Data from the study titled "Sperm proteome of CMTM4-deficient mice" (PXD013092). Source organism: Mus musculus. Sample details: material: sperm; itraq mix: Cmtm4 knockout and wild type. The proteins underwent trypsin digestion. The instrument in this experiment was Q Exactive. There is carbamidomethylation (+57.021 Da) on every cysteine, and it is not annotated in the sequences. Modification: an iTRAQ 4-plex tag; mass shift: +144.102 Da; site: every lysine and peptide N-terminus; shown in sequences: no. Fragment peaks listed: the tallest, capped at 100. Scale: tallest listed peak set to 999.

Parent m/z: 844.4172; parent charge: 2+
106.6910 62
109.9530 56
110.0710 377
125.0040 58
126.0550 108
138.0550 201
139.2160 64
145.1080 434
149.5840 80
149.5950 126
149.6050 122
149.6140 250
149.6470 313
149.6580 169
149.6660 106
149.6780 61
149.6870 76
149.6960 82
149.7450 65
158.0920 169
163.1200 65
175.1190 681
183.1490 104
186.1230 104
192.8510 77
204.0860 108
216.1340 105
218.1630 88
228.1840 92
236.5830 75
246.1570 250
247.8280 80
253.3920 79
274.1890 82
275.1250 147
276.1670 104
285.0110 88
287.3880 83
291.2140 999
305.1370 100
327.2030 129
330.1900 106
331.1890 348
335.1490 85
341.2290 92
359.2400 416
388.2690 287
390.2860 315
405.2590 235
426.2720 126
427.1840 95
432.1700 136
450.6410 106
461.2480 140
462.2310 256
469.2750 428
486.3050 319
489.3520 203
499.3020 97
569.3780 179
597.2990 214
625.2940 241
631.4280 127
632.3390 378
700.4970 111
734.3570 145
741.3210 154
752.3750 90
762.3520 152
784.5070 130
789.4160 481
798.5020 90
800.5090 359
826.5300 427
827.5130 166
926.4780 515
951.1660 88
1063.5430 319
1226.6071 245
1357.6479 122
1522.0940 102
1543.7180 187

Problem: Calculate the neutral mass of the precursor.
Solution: 1686.820 Da, found by subtracting 1.00728 from the m/z and multiplying the difference by 2.

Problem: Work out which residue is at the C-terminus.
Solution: R, arginine.

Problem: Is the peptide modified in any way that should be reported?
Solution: No modifications to list.

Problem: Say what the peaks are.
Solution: y1 at 175.12 | y2 at 276.17 | y4 at 461.25 | y7 at 789.42 | y8 at 926.48 | y9 at 1063.54 | y10 at 1226.61 | y11 at 1357.65 | b1 at 331.19 | b2 at 462.23 | b3 at 625.29 | b4 at 762.35 | y1-NH3 at 158.09 | a3 at 597.30 | a4 at 734.36 | internal-MYH at 432.17 | imm H at 110.07 | intact tag at 145.11

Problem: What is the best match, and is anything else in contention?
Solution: WMYHHSQLQGTR (99%)

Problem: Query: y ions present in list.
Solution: y1, y2, y4, y7, y8, y9, y10 and y11.